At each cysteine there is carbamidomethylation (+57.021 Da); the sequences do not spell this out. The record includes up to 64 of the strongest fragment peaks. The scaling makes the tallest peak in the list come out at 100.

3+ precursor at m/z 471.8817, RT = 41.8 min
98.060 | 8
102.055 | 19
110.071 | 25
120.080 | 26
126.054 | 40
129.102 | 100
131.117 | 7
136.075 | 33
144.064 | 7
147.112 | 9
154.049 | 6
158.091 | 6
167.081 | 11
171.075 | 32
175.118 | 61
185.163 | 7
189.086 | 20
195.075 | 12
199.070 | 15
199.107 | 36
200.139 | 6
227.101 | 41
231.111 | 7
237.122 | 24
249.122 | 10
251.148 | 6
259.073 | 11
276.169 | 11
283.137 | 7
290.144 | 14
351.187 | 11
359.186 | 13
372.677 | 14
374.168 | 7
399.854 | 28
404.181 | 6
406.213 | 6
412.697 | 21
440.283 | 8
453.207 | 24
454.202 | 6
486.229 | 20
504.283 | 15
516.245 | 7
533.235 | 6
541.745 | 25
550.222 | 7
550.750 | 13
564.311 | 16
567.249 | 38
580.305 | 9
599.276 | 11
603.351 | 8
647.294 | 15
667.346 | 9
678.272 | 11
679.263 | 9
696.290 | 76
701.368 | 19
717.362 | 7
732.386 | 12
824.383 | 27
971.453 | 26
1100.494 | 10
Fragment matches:
ion	m/z
y1 +R	175.118
y2 +D	290.144
y3 +Y	453.207
y4 +N	567.249
y5 +E	696.290
y6 +K	824.383
y6++	412.697
y7 +F	971.453
y7++	486.229
y8 +E	1100.494
y8++	550.750
y9++ +P	599.276
y9+++	399.854
y1-NH3	158.091
y4-NH3	550.222
y5-NH3	679.263
y6-NH3++	404.181
y8-H2O++	541.745
b2-H2O	199.070
a1	102.055
a2	189.086
PE-CO internal	199.107
PE internal	227.101
FK internal	276.169
PEF internal	374.168
Imm-F	120.080
Imm-Y	136.075
Call: ESPEFKENYDR, 99%
Modifications: none | Monoisotopic mass: 1412.6208 Da | Error: +1.7 ppm | Share of listed intensity explained: 54% | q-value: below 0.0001 | Neutral mass: 1412.623 Da | Stretches of unproven order: E1-S2

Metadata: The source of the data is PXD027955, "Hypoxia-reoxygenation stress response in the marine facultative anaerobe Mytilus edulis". The biological source of the sample is Mytilus edulis. Recorded for this sample: material: digestive gland mitochondria; extract: phosphoprotein enrichment; treatment: hypoxia-reoxygenation (10 min anoxia, 15 min reoxygenation). Enzyme: trypsin. Mass spectrometer used: Q Exactive.